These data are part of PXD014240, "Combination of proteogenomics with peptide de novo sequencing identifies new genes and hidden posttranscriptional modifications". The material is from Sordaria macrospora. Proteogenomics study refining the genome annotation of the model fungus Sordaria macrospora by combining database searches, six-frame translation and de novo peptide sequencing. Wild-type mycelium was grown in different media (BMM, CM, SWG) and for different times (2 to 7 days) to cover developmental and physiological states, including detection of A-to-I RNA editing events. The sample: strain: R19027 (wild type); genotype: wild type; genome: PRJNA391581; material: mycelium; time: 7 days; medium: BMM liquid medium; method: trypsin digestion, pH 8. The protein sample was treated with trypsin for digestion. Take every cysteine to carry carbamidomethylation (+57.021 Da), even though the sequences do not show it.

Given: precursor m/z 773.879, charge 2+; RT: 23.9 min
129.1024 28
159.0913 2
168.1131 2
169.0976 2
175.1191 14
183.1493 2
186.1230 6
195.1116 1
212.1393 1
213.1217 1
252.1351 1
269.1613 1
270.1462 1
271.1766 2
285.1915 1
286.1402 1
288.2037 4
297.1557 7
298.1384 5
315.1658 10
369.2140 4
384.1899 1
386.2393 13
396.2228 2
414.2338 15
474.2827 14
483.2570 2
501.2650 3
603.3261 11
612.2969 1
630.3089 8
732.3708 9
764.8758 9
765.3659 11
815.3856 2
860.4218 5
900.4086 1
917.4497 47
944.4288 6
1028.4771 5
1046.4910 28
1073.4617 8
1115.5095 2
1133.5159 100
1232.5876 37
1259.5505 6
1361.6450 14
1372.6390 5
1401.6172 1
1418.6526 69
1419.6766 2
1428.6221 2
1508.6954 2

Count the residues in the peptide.
13 residues.

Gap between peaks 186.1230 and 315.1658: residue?
Delta = 129.0428; match: glutamate (E) (residue mass 129.0426).

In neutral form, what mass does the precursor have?
That works out to 1545.743 Da: (m/z − 1.00728) × 2.

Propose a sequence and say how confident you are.
KGEVSEGQEEWIR (0.99)

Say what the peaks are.
159.0913,immonium W
168.1131,b2-H2O
169.0976,b2-NH3
175.1191,y1
186.1230,b2
271.1766,y2-NH3
286.1402,GEV internal
288.2037,y2
297.1557,b3-H2O
298.1384,b3-NH3
315.1658,b3
386.2393,a4
396.2228,b4-H2O
414.2338,b4
474.2827,y3
483.2570,b5-H2O
501.2650,b5
603.3261,y4
612.2969,b6-H2O
630.3089,b6
732.3708,y5
764.8758,p-H2O++
765.3659,p-NH3++
815.3856,b8
860.4218,y6
900.4086,y7-NH3
917.4497,y7
944.4288,b9
1028.4771,y8-H2O
1046.4910,y8
1073.4617,b10
1115.5095,y9-H2O
1133.5159,y9
1232.5876,y10
1259.5505,b11
1361.6450,y11
1372.6390,b12
1401.6172,y12-NH3
1418.6526,y12

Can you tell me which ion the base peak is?
The ion y9 gives the peak at m/z 1133.5159; it corresponds to the last 9 residues (SEGQEEWIR), charge 1+.